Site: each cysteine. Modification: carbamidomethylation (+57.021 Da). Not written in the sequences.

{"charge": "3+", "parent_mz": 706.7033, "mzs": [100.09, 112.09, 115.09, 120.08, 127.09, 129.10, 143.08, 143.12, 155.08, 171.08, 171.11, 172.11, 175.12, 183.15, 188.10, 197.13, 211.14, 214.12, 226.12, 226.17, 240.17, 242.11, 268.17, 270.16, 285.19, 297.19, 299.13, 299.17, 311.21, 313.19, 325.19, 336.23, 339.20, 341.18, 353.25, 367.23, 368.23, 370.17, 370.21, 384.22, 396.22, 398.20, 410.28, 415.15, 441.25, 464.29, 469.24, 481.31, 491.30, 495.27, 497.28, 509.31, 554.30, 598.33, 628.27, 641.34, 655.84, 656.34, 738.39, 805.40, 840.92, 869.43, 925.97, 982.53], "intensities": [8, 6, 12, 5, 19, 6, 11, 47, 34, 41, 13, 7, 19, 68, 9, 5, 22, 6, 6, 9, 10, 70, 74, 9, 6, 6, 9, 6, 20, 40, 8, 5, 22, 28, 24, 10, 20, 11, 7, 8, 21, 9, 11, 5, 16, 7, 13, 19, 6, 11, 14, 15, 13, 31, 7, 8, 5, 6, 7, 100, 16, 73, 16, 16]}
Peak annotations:
805.40  y(16)++
268.17  b(3)
869.43  y(18)++
242.11  int(GAP[Oxidation])
143.12  a(2)
598.33  y(12)++
339.20  int(PLGA)
175.12  y(1)
481.31  a(6)
925.97  y(19)++
840.92  y(17)++
982.53  y(10)
509.31  b(6)
171.11  b(2)
240.17  a(3)
299.13  int(GAP[Oxidation]G)
325.19  int(GPLG)
628.27  int(P[Oxidation]GEDGR)
491.30  b(6)-H2O
112.09  immonium R-NH3
656.34  y(13)++ isotope
655.84  y(13)++
415.15  int(P[Oxidation]GED)
Plausible peptides: {"LGPLGAP[Oxidation]GEDGRP[Oxidation]GPP[Oxidation]GSIGIR": 0.35}

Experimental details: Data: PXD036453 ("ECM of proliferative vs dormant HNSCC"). The study covers Homo sapiens and Mus musculus. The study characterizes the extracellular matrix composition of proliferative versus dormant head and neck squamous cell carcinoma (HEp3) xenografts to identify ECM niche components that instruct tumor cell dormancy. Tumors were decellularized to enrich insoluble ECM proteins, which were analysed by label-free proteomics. Conditions of this sample: strain: HEp3; material: tumor xenograft; health: head and neck squamous cell carcinoma; tumor state: proliferative; extract: decellularized ECM-enriched insoluble fraction. Cleavage enzyme: trypsin. Run on LTQ Orbitrap Velos.